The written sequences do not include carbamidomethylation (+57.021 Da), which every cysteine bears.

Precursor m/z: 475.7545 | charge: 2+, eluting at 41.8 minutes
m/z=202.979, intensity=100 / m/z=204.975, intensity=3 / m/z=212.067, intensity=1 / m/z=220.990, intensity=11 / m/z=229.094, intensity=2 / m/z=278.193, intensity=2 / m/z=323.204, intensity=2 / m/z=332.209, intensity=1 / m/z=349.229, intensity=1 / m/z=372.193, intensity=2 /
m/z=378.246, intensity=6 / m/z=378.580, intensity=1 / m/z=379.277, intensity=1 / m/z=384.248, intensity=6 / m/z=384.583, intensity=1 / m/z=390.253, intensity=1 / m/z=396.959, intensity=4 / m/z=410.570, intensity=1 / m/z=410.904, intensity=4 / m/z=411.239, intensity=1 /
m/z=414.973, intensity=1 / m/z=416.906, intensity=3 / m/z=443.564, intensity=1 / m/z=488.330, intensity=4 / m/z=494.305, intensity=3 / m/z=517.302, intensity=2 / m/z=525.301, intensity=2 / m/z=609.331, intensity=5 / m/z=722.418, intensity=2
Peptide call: NNIDDVVR[Label:13C(6)]
Posterior probability: 85%
Other contenders: something unlisted 15%
Modified residues: a heavy SILAC label on R8
Calculated monoisotopic mass: 949.4924 Da
Precursor mass error: +2.1 ppm
Explained intensity: 8%
Bonds covered: 4 of 7
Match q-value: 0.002
Organism: Homo sapiens
Residues the ladder does not order: V6-R8
Identified fragments:
y(3) 379.277
y(4) 494.305
y(5) 609.331
y(6) 722.418
b(2) 229.094
b(2)-NH3 212.067

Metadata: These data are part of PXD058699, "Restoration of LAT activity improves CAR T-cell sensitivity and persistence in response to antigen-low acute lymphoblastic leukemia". The biological material was derived from Homo sapiens. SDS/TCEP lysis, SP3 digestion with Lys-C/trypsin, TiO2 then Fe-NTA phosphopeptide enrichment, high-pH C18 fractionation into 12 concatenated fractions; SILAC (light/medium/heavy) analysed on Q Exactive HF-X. Sample details: strain: Jurkat (CD22BBz CAR clone) co-incubated with NALM6; material: cells; time: 15 min co-incubation; extract: phosphopeptides (TiO2 and Fe-NTA enrichment); fraction: high pH fraction 11. Proteins were subjected to digestion with trypsin. Instrument = Q Exactive HF-X; fragmentation = HCD.